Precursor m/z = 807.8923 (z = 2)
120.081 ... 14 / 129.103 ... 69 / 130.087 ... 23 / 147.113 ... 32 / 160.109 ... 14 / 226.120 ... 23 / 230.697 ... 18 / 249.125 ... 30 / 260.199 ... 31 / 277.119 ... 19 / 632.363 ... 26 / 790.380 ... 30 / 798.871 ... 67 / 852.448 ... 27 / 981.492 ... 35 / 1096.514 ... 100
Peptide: EFNKDEGYSGVELK
Est. probability: 99%
Modified residues: none; Molecular formula: C71H107N17O26; Backbone bonds with an ion: 7 of 13; Protein's organism: Dictyostelium discoideum; Observed mass: 1613.770 Da; Residues whose order the peaks leave open: E1-F2, N3-K4, G7-Y8, S9-E12
Peaks accounted for:
- imm(F), 120.081
- y1-H2O, 129.103
- y1-NH3, 130.087
- y1, 147.113
- a2, 249.125
- y2, 260.199
- b2, 277.119
- y6, 632.363
- y8, 852.448
- y9, 981.492
- y10, 1096.514

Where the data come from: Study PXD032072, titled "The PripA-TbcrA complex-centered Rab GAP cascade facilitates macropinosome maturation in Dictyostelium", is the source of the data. The sample material stems from Dictyostelium discoideum. enzyme=trypsin. Setup: Q Exactive, HCD.